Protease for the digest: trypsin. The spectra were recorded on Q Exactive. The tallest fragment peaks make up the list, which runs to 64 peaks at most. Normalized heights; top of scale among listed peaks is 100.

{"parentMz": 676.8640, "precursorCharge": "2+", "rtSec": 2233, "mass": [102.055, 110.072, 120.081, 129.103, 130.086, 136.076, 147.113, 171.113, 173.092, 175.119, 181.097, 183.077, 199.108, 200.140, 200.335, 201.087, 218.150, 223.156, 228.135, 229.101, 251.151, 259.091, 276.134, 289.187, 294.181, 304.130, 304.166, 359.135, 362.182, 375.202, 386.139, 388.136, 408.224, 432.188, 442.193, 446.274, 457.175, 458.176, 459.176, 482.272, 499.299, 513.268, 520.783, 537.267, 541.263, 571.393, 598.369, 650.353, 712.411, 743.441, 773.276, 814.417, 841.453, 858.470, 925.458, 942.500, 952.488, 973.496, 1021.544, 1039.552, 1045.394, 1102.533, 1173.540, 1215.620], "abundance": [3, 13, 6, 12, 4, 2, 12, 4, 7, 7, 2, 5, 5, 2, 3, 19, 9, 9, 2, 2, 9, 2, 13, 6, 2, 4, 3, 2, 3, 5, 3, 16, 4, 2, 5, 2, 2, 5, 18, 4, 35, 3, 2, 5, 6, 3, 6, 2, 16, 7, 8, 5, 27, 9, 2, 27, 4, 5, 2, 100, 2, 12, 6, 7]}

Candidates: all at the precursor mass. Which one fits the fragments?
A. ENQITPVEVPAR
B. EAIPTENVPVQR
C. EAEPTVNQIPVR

Final answer: B, EAIPTENVPVQR. Matched b and y fragment ions: 1 for A, 8 for B and 2 for C.

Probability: 0.99
Annotation:
  102.06 a1
  171.11 internal-PT-CO
  173.09 a2
  175.12 y1
  181.10 internal-PT-H2O
  183.08 b2-H2O
  199.11 internal-PT
  200.14 internal-VQ-CO
  201.09 b2
  228.14 internal-VQ
  442.19 internal-PTEN
  482.27 y4-NH3
  499.30 y4
  541.26 internal-PTENV
  598.37 y5
  712.41 y6
  841.45 y7
  942.50 y8
  1021.54 y9-H2O
  1039.55 y9